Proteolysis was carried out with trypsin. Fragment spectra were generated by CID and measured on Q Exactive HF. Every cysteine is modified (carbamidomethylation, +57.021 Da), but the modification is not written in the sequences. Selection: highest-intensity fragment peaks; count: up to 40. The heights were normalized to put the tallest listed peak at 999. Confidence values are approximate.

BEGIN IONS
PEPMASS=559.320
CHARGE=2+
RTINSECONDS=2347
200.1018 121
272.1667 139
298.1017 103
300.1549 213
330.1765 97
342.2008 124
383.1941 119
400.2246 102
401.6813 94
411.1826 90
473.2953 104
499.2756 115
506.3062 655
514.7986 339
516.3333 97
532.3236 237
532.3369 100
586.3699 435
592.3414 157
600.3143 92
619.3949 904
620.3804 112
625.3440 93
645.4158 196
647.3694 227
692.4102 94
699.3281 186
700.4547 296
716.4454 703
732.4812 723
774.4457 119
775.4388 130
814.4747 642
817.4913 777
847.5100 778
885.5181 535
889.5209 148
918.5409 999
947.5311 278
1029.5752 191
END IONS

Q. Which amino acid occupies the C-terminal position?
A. It is arginine (R).

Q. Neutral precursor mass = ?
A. That works out to 1116.625 Da: (m/z − 1.00728) × 2.

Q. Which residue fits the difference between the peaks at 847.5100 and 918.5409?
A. The gap amounts to 71.0309; the matching residue is alanine (A) at residue mass 71.0371.

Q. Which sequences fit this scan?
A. AQADLLAFLR, 0.99

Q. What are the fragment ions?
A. 506.3062: y4; 619.3949: y5; 732.4812: y6; 847.5100: y7; 918.5409: y8; 200.1018: b2; 1029.5752: y9-NH3; 514.7986: y9-H2O 2+; 300.1549: internal ADL; 342.2008: internal DLL

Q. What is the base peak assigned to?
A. For m/z 918.5409, the assignment is y8: the last 8 residues (ADLLAFLR), charge 1+.

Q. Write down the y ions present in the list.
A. y4, y5, y6, y7 and y8.

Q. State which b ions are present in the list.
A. b2.